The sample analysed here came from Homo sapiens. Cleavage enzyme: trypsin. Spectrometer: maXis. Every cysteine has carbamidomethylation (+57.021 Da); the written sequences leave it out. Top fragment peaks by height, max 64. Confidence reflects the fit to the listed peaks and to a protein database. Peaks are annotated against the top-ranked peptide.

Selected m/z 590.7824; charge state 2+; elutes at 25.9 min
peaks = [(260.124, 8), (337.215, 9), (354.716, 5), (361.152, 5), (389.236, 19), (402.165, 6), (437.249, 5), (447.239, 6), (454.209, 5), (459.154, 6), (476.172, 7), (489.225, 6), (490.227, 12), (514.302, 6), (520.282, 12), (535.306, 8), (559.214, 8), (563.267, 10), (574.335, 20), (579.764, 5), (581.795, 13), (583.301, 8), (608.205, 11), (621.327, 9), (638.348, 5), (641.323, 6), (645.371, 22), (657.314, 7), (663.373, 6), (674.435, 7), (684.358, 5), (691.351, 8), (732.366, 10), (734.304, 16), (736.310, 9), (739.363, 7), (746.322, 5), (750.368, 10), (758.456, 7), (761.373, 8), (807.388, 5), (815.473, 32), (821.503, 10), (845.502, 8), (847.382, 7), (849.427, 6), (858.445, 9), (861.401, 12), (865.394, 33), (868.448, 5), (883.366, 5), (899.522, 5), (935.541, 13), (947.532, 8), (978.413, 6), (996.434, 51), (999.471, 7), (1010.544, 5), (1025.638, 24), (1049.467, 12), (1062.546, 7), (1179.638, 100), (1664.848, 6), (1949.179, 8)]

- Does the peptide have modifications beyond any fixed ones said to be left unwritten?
  The answer is no.

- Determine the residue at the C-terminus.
  The residue is leucine or isoleucine (L/I).

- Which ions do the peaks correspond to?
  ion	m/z
y3+	389.236
y4+	520.282
y5+	621.327
y6+	750.368
y7+	865.394
y8+	996.434
b9+	1049.467
y6-H2O+	732.366
y7-H2O+	847.382
y8-H2O+	978.413

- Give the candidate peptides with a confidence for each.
  - ALMDETMKEL (confidence 99%)

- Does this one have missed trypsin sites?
  1, after K8.

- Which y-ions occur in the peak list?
  y3, y4, y5, y6, y7 and y8.

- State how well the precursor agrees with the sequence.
  Referenced to the computed m/z of 590.7830, the error is -1.1 ppm.